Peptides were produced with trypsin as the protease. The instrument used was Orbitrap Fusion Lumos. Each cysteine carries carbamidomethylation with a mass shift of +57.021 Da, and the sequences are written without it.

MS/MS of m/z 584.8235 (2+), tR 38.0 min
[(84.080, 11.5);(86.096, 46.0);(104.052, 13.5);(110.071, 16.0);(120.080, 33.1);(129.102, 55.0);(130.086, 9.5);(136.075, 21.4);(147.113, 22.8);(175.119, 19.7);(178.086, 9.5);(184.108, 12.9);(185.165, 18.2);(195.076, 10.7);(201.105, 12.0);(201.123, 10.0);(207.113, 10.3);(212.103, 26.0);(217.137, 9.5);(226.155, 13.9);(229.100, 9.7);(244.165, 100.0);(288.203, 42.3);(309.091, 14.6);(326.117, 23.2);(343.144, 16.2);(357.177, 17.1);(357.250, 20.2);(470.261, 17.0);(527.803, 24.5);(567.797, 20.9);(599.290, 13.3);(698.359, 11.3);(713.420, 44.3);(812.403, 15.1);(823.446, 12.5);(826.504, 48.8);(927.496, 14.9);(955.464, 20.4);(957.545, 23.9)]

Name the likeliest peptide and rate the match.
NPMIEQVLPK [0.99]

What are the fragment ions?
m/z 244.165: y2
m/z 129.102: y1-H2O
m/z 826.504: y7
m/z 86.096: immonium L/I
m/z 713.420: y6
m/z 212.103: b2
m/z 527.803: y9²⁺
m/z 957.545: y8
m/z 326.117: b3-NH3
m/z 147.113: y1
m/z 357.250: y3
m/z 357.177: int(EQV)
m/z 470.261: int(IEQV)
m/z 343.144: b3
m/z 812.403: b7
m/z 226.155: y2-H2O
m/z 104.052: immonium M
m/z 599.290: int(PMIEQ)
m/z 184.108: a2
m/z 201.105: int(PM-CO)
m/z 84.080: immonium K-NH3
m/z 698.359: int(PMIEQV)
m/z 195.076: b2-NH3
m/z 229.100: int(PM)
m/z 130.086: y1-NH3

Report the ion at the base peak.
The ion observed at m/z 244.165 is y2. It represents the last 2 residues (PK), charge 1+.

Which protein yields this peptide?
DUF4412 domain-containing protein (CTI16_10410, A0A2G8I1T1), residues 144 to 153 (other genes whose proteins hold it: 12).

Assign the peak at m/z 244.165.
The peak at m/z 244.165 is assigned to y2, which represents the last 2 residues (PK), charge 1+.